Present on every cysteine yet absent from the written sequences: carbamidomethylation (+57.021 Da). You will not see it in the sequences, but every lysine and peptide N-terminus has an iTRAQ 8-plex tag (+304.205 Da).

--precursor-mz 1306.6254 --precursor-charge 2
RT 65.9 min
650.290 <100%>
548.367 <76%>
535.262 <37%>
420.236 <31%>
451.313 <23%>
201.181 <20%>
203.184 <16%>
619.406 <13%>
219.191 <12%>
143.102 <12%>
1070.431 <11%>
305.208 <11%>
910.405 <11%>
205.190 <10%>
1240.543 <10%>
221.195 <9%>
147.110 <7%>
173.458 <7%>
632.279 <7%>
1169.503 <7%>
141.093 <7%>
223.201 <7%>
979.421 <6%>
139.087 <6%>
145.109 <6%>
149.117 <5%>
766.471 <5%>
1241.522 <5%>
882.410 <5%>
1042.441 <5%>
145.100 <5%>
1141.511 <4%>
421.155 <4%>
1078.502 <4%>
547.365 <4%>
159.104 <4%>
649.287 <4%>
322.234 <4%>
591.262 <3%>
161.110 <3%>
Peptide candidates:
- DDDPYCVACFGELFAPK	0.99
Mods: only the fixed ones; Molecular formula: C103[13C]14H174N26[15N]2O35S2; Precursor mass error: -7.1 ppm; Bonds covered: 11 of 16; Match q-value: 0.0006; Stretches of unproven order: P4-Y5, C9-L13
Labelled peaks: b1 420.236 | y1 451.313 | b2 535.262 | y2 548.367 | y3 619.406 | b3-H2O 632.279 | b3 650.290 | y4 766.471 | a5 882.410 | b5 910.405 | a6 1042.441 | b6 1070.431 | a7 1141.511 | b7 1169.503 | b8 1240.543

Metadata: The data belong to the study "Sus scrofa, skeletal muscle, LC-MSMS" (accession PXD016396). The analysed material came from Sus scrofa domesticus. Experimental condition: run type: fraction series; strain: Duroc x Landrace x Large White crossbred; material: longissimus dorsi skeletal muscle; multiplexed diets: control (1.31% lysine), lysine deficiency (0.83% lysine), lysine rescue, pooled reference; fraction: 14. Protease for the digest: trypsin. Acquired on Orbitrap Fusion with HCD.